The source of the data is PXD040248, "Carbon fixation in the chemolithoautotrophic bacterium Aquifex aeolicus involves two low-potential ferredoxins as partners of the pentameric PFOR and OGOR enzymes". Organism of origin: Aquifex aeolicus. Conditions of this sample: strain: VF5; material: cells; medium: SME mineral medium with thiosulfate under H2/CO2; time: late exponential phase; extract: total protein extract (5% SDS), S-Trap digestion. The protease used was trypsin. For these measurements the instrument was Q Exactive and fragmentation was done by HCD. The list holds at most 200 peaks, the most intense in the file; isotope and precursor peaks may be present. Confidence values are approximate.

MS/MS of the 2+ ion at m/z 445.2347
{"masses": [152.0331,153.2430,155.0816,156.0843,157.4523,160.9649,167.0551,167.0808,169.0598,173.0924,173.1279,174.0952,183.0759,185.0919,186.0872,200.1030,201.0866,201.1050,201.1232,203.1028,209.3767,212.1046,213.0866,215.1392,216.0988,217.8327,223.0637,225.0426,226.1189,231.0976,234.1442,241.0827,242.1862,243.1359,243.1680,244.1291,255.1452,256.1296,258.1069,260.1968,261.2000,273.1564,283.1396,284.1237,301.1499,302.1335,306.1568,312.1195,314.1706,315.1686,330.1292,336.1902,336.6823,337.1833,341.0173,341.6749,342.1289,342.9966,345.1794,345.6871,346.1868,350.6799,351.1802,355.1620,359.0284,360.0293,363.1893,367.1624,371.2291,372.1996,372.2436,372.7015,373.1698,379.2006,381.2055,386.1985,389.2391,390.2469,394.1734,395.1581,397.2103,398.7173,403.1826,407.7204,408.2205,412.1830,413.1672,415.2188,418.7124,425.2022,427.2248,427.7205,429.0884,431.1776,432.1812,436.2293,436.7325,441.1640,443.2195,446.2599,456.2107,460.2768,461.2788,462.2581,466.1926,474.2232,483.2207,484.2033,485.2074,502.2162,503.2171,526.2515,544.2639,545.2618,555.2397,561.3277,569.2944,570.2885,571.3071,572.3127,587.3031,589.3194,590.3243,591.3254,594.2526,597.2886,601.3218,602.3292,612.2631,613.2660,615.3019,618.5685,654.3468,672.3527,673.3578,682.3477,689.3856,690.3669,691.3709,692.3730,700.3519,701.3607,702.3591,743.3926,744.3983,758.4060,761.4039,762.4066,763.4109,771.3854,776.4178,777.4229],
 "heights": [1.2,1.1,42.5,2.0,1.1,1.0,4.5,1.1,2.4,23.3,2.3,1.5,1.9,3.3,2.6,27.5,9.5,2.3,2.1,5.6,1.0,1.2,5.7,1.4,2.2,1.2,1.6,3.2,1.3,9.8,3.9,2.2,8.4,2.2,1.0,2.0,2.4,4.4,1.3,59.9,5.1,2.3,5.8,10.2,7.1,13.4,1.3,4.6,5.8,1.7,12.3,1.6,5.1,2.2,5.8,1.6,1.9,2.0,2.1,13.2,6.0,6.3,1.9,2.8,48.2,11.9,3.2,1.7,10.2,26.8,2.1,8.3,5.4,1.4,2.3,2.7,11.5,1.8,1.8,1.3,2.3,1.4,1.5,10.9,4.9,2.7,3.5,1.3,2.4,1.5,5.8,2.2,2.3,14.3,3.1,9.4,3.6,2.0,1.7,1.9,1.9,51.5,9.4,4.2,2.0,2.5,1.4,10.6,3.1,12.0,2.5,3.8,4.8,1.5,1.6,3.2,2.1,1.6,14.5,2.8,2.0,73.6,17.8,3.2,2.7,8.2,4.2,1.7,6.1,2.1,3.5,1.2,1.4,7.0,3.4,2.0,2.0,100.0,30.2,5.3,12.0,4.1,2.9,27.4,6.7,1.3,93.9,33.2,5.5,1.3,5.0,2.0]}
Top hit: GAATEAELK, probability 0.99
Modified residues: none
Molecular formula: C37H64N10O15
Precursor mass error: -0.5 ppm
Bond coverage: 6 of 8
Protein: Chaperonin GroEL (groEL, O67943)
Protein positions: 382-390
Organism: Aquifex aeolicus
Precursor neutral mass: 888.455 Da
Termini: one end was not made by the enzyme
Interpreted peaks: 155.0816 AT-H2O internal; 156.0843 AT-H2O internal 13C; 173.0924 AT internal; 174.0952 AT internal 13C; 183.0759 EA-H2O internal; 200.1030 b3; 201.0866 EA internal; 201.1050 b3 13C; 203.1028 TE-CO internal; 213.0866 TE-H2O internal; 215.1392 EL-CO internal; 226.1189 AAT-H2O internal; 231.0976 TE internal; 242.1862 y2-H2O; 243.1359 EL internal; 243.1680 y2-NH3; 244.1291 AAT internal; 260.1968 y2; 261.2000 y2 13C; 273.1564 a4; 283.1396 b4-H2O; 284.1237 ATE-H2O internal; 301.1499 b4; 302.1335 ATE internal; 312.1195 EAE-H2O internal; 314.1706 AEL internal; 330.1292 EAE internal; 336.6823 y6-H2O^2+; 337.1833 y6-H2O^2+ 13C; 345.6871 y6^2+; 346.1868 y6^2+ 13C; 371.2291 y3-H2O; 372.1996 y7-H2O^2+; 372.7015 y7-H2O^2+ 13C; 373.1698 AATE internal; 381.2055 y7^2+; 389.2391 y3; 407.7204 y8-H2O^2+; 408.2205 y8-H2O^2+ 13C; 412.1830 b5-H2O; 431.1776 TEAE internal; 432.1812 TEAE internal 13C; 436.2293 precursor-H2O^2+; 436.7325 precursor-H2O^2+ 13C; 460.2768 y4; 461.2788 y4 13C; 483.2207 b6-H2O; 571.3071 y5-H2O; 572.3127 y5-H2O 13C; 589.3194 y5; 590.3243 y5 13C; 591.3254 y5 13C2; 612.2631 b7-H2O; 613.2660 b7-H2O 13C; 672.3527 y6-H2O; 673.3578 y6-H2O 13C; 690.3669 y6; 691.3709 y6 13C; 692.3730 y6 13C2; 743.3926 y7-H2O; 744.3983 y7-H2O 13C; 761.4039 y7; 762.4066 y7 13C; 763.4109 y7 13C2